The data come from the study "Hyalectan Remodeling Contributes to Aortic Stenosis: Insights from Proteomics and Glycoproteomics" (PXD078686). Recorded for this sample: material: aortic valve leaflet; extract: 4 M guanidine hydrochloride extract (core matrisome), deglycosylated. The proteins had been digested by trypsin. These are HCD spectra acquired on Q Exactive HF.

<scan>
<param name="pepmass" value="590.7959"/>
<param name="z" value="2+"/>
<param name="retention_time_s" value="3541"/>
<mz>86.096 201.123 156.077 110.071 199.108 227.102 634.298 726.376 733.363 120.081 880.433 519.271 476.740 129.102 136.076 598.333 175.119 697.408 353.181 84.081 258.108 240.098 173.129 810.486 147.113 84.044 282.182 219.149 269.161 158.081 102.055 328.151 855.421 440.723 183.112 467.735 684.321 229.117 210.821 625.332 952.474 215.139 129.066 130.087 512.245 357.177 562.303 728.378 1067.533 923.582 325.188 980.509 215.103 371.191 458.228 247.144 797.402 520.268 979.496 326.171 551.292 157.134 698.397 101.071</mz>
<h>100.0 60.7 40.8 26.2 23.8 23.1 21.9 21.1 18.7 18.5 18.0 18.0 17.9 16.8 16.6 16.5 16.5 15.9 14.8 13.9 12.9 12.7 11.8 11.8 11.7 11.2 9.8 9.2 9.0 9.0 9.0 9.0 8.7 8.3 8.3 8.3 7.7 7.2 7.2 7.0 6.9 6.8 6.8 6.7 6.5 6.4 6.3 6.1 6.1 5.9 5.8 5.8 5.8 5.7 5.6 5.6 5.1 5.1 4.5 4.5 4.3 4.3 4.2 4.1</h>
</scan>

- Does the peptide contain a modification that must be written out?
  No.

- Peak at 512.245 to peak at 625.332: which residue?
  The peaks are 113.087 apart, matching leucine or isoleucine (L/I) with residue mass 113.084.

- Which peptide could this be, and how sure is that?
  DLPETLNELH
Match confidence: 0.99

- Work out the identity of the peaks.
  imm. E-H2O at 84.04 | imm. L/I at 86.10 | imm. E at 102.06 | imm. H at 110.07 | y1 at 156.08 | a2 at 201.12 | b2 at 229.12 | y2 at 269.16 | b3 at 326.17 | int(PET) at 328.15 | int(LNE) at 357.18 | int(ETLN) at 458.23 | y8-H2O²⁺ at 467.74 | y8²⁺ at 476.74 | y4 at 512.25 | y5 at 625.33 | int(PETLNE) at 684.32 | y6 at 726.38 | y7 at 855.42 | y8 at 952.47